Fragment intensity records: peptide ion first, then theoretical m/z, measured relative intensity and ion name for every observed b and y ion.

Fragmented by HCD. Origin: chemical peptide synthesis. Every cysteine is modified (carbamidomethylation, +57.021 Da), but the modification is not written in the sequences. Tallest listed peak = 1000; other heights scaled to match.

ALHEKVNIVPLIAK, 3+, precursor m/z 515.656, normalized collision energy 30
147.1128 | 260 <y1>
185.1284 | 120 <b2>
218.1499 | 250 <y2>
226.1186 | 20 <b4++>
271.1891 | 150 <y5++>
320.7232 | 20 <y6++>
322.1874 | 110 <b3>
331.2340 | 160 <y3>
444.3181 | 40 <y4>
451.2299 | 60 <b4>
453.2638 | 220 <b8++>
502.7980 | 160 <b9++>
541.3708 | 1000 <y5>
547.8684 | 30 <y10++>
551.3244 | 100 <b10++>
579.3250 | 40 <b5>
607.8664 | 90 <b11++>
612.3897 | 60 <y11++>
640.4392 | 160 <y6>
678.3933 | 70 <b6>
680.9192 | 230 <y12++>
753.5233 | 30 <y7>
792.4363 | 80 <b7>
867.5662 | 30 <y8>
905.5203 | 110 <b8>
966.6346 | 20 <y9>
1004.5887 | 90 <b9>
1094.7296 | 20 <y10>
1214.7256 | 10 <b11>

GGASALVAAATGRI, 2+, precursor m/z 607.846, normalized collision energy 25
186.0873 | 30 <b3>
273.1194 | 70 <b4>
288.2030 | 20 <y2>
344.1565 | 220 <b5>
345.2245 | 130 <y3>
446.2722 | 200 <y4>
457.2405 | 340 <b6>
517.3093 | 320 <y5>
542.2989 | 60 <b13++>
556.3090 | 250 <b7>
588.3464 | 510 <y6>
627.3461 | 180 <b8>
659.3835 | 1000 <y7>
698.3832 | 100 <b9>
758.4519 | 730 <y8>
769.4203 | 50 <b10>
870.4680 | 20 <b11>
871.5359 | 370 <y9>
942.5731 | 120 <y10>
1029.6051 | 40 <y11>

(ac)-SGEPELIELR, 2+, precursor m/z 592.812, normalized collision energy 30
175.1190 | 50 <y1>
187.0713 | 390 <b2>
288.2030 | 80 <y2>
316.1139 | 110 <b3>
417.2456 | 110 <y3>
435.2582 | 1000 <y7++>
530.3297 | 120 <y4>
542.2093 | 30 <b5>
643.4138 | 130 <y5>
655.2933 | 20 <b6>
772.4564 | 60 <y6>
869.5091 | 920 <y7>